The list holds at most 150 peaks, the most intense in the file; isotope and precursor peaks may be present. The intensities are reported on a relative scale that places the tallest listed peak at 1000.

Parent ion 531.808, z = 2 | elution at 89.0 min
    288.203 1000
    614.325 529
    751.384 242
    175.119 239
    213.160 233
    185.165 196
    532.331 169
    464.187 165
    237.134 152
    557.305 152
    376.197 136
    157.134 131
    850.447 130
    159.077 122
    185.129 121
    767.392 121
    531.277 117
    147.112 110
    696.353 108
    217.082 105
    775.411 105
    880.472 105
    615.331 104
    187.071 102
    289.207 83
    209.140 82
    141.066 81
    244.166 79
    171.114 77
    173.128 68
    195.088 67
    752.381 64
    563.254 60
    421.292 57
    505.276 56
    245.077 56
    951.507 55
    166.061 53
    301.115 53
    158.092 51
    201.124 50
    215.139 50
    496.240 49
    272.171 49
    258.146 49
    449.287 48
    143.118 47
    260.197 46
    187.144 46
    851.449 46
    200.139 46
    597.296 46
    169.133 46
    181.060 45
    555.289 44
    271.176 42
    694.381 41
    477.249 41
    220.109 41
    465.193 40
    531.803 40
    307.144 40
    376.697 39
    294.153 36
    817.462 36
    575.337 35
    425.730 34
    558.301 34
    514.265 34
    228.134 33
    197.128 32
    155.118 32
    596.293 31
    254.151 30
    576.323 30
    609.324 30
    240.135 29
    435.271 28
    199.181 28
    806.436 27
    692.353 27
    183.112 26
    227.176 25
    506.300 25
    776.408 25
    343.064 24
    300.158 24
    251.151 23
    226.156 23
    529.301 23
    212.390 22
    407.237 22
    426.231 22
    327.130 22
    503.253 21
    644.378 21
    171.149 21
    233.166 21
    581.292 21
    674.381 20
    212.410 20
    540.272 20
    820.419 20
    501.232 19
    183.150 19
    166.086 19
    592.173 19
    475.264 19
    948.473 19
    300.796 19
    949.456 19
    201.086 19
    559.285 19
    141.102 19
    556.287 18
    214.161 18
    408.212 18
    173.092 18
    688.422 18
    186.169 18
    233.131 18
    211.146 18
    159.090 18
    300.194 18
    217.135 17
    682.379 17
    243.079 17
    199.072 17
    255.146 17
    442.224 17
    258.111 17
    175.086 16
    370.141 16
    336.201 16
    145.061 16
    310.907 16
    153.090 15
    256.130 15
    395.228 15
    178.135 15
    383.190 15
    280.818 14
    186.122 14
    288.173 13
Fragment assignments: y1 175.119 | y2 288.203 | y5 557.305 | y6 614.325 | y7 751.384 | y7(2+) 376.197 | y8 850.447 | y8(2+) 425.730 | y9(2+) 475.264 | b2 213.160 | b4 449.287 | b8 775.411 | y1-NH3 158.092 | y2-NH3 271.176 | y5-NH3 540.272 | y6-NH3 597.296 | a2 185.165 | a4 421.292 | parent(2+) 531.803 | internal HG 195.088 | internal VH-CO 209.140 | internal VH 237.134 | internal GPGD 327.130 | internal VVH 336.201 | internal PGDI 383.190 | a2 isotope 186.169 | b2 isotope 214.161 | y2 isotope 289.207 | y7(2+) isotope 376.697 | y8(2+) isotope 426.231 | y6 isotope 615.331 | y7 isotope 752.381 | b8 isotope 776.408 | y8 isotope 851.449
Top hit: LVVHGPGDIR
Est. probability: 99%
Mods: none; Elemental formula: C47H79N15O13; Monoisotopic mass: 1061.5982 Da; Intensity explained: 48%; Source protein: Sorbitol dehydrogenase (Sord, P27867); Termini: one end was not made by the enzyme; Residues the ladder does not order: P6-D8

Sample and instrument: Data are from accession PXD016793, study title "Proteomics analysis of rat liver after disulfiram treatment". The sample analysed here came from Rattus norvegicus. Sample conditions: strain: Sprague-Dawley; material: liver; treatment: none (standard diet alone); dose: 0 mg/kg body weight; medium: standard diet; time: 12 weeks. Enzyme used for proteolysis: trypsin. The peptide ions were fragmented by HCD; the mass spectrometer was Q Exactive.